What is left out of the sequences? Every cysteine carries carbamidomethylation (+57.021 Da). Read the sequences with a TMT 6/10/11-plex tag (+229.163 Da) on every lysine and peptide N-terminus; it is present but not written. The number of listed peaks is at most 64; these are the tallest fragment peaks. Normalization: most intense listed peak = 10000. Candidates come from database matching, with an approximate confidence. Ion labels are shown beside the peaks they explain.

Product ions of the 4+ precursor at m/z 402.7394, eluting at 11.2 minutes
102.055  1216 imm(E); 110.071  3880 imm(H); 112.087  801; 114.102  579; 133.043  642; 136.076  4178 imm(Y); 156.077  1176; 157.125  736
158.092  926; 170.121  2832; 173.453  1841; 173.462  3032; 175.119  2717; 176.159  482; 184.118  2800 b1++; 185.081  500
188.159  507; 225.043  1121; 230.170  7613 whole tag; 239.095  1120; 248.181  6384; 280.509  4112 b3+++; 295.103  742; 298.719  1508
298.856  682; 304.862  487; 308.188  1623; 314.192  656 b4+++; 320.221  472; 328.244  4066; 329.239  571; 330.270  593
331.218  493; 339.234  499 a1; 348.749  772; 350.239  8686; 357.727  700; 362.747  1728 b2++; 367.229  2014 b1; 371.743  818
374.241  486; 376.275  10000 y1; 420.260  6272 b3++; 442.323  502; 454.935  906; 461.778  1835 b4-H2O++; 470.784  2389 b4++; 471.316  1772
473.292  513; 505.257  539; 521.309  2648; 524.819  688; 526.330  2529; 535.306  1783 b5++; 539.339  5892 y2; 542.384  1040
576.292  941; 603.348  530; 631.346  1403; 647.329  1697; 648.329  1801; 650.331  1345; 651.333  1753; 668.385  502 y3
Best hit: HKDTEYK, firm, 99%
Chemical formula: C64[13C]12H121N14[15N]3O20 | Theoretical neutral mass: 1606.9287 Da | Backbone bonds with an ion: 6 of 6 | Measured neutral mass: 1606.928 Da

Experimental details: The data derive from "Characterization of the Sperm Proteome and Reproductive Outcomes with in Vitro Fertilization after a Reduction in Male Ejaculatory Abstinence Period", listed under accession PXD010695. The material is from Homo sapiens. The sample: material: sperm from semen; clinical group: normal. Protein cleavage by trypsin. Measured on Orbitrap Fusion (HCD).